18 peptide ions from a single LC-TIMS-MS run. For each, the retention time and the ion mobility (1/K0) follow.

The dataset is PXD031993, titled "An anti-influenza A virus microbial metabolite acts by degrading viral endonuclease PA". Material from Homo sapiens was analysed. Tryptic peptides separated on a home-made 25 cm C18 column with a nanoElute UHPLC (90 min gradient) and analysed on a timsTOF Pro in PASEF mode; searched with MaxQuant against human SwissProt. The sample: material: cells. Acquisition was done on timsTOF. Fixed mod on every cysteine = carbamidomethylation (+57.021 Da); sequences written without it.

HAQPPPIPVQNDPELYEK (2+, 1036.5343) RT 38.5 min; 1/K0 = 1.192
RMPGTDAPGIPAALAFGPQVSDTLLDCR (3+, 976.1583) RT 78.7 min; 1/K0 = 1.034
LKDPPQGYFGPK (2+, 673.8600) RT 23.8 min; 1/K0 = 0.985
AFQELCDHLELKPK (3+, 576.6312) RT 38.1 min; 1/K0 = 0.858
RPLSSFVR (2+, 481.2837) RT 19.1 min; 1/K0 = 0.844
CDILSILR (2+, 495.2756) RT 65.7 min; 1/K0 = 0.847
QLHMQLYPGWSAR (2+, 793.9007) RT 48.1 min; 1/K0 = 1.063
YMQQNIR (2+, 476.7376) RT 10.3 min; 1/K0 = 0.856
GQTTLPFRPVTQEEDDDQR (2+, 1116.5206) RT 36.2 min; 1/K0 = 1.249
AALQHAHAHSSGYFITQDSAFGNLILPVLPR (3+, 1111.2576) RT 74.5 min; 1/K0 = 1.184
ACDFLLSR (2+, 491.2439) RT 39.4 min; 1/K0 = 0.839
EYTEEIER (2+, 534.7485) RT 15.3 min; 1/K0 = 0.898
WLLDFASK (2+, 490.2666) RT 67.2 min; 1/K0 = 0.836
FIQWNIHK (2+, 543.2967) RT 35.2 min; 1/K0 = 0.880
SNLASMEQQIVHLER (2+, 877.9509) RT 55.5 min; 1/K0 = 1.165
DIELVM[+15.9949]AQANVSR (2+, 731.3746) RT 49.2 min; 1/K0 = 1.028
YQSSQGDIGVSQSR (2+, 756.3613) RT 12.7 min; 1/K0 = 1.013
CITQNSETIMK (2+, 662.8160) RT 21.4 min; 1/K0 = 0.981